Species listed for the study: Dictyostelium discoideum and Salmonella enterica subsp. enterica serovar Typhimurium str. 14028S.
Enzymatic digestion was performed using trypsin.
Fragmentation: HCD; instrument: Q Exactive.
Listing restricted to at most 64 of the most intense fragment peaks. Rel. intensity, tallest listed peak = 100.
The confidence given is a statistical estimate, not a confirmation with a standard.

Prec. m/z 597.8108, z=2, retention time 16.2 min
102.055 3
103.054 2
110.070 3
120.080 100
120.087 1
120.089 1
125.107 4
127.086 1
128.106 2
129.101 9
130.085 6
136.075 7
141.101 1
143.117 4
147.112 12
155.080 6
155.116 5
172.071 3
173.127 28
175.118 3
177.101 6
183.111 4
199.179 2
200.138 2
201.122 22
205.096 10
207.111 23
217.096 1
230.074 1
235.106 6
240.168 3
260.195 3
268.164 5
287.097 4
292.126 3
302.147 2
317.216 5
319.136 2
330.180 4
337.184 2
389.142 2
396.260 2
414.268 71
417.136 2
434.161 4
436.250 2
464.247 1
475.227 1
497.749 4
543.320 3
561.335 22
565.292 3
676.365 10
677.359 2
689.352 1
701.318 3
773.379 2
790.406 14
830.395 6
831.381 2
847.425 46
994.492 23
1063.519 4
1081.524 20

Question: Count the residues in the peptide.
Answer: A total of 11 residues.

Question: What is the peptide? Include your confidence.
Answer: LSFGNDFPGIK
Probability: 99%

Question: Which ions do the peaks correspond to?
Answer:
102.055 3 ?
103.054 2 ?
110.070 3 ?
120.080 100 immonium F
120.087 1 ?
120.089 1 ?
125.107 4 ?
127.086 1 int PG-CO
128.106 2 ?
129.101 9 y1-H2O
130.085 6 y1-NH3
136.075 7 ?
141.101 1 ?
143.117 4 ?
147.112 12 y1
155.080 6 int PG
155.116 5 ?
172.071 3 int GN
173.127 28 a2
175.118 3 ?
177.101 6 int FG-CO
183.111 4 b2-H2O
199.179 2 ?
200.138 2 ?
201.122 22 b2
205.096 10 int FG
207.111 23 int SF-CO
217.096 1 int SF-H2O
230.074 1 int ND
235.106 6 int SF
240.168 3 ?
260.195 3 y2
268.164 5 int PGI
287.097 4 int GND
292.126 3 int SFG
302.147 2 int FPG
317.216 5 y3
319.136 2 int FGN
330.180 4 b3-H2O
337.184 2 ?
389.142 2 ?
396.260 2 y4-H2O
414.268 71 y4
417.136 2 ?
434.161 4 int FGND
436.250 2 ?
464.247 1 ?
475.227 1 ?
497.749 4 y9++
543.320 3 ?
561.335 22 y5
565.292 3 ?
676.365 10 y6
677.359 2 ?
689.352 1 ?
701.318 3 ?
773.379 2 y7-NH3
790.406 14 y7
830.395 6 y8-NH3
831.381 2 ?
847.425 46 y8
994.492 23 y9
1063.519 4 y10-H2O
1081.524 20 y10